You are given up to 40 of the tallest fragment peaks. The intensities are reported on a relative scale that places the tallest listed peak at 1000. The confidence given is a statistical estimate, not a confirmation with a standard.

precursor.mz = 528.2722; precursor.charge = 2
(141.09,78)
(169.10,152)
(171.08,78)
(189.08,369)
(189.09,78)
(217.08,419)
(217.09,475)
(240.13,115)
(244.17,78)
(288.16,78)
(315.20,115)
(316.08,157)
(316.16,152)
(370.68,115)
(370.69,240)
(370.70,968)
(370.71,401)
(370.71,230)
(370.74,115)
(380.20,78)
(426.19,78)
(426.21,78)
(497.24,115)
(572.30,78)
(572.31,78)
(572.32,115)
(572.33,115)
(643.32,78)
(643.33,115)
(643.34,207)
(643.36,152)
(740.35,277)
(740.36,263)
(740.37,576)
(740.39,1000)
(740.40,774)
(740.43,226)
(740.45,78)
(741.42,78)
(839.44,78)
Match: TDVPAAADAPK, confident, 99%
Theoretical neutral mass: 1054.5295 Da | Error: +0.3 ppm | Matched intensity: 43% | Source protein: Uncharacterized protein (QYE76_051397, A0AAD8SRT2) | Organism: Lolium multiflorum | Measured neutral mass: 1054.530 Da
Peak assignments: {"a2": 189.08, "b2": 217.08, "int(PAA)": 240.13, "y2": 244.17, "a3": 288.16, "y3": 315.20, "b3": 316.16, "y8(2+)": 370.70, "int(PAAAD)": 426.19, "int(PAAADA)": 497.24, "y6": 572.31, "y7": 643.34, "y8": 740.39, "y9": 839.44}

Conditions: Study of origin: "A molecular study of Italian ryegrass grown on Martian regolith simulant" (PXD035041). Source organism: Lolium multiflorum. Recorded for this sample: material: root. Enzyme used for proteolysis: trypsin. The instrument was TripleTOF 6600.